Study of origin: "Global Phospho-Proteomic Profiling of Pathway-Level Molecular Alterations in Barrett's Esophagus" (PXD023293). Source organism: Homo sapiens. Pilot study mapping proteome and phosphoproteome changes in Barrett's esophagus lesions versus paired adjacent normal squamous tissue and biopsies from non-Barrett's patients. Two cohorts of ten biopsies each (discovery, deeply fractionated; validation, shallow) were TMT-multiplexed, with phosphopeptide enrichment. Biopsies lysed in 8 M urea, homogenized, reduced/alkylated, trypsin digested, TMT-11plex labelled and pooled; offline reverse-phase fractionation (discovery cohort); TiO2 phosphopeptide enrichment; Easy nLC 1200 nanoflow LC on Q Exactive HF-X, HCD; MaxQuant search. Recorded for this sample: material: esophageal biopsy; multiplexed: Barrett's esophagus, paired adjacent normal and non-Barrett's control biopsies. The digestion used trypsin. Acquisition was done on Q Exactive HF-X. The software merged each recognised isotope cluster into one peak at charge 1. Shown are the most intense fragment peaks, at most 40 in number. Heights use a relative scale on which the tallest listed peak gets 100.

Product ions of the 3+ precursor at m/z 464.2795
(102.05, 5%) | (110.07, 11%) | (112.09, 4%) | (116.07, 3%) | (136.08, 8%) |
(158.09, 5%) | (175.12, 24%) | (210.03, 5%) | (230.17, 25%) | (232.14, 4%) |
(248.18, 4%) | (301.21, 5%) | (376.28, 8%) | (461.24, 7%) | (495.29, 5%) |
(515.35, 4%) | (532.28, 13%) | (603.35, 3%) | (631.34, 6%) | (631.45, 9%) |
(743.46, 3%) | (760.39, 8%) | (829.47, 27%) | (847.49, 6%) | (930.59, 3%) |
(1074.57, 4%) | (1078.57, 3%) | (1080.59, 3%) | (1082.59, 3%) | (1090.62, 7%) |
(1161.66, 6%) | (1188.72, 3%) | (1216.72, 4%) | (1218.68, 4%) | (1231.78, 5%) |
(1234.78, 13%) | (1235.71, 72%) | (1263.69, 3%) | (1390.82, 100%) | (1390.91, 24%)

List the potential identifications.
- (tmt)-AC(cam)AVEVK(tmt)R 0.99

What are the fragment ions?
ion	m/z
imm. E	102.05
imm. R-NH3	112.09
y1-NH3	158.09
y1	175.12
tag ion	230.17
b1	301.21
b2	461.24
y2-NH3	515.35
b3	532.28
a4	603.35
b4	631.34
y3	631.45
y4-NH3	743.46
b5	760.39
y6	930.59
y7	1090.62
a7	1188.72
b7	1216.72
precursor	1390.82

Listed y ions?
y1, y3, y6 and y7.

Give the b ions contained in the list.
b1, b2, b3, b4, b5 and b7.

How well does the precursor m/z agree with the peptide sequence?
The mass error is -0.1 ppm, as the calculated m/z is 464.2795.

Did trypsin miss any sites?
The count is 1, after K7.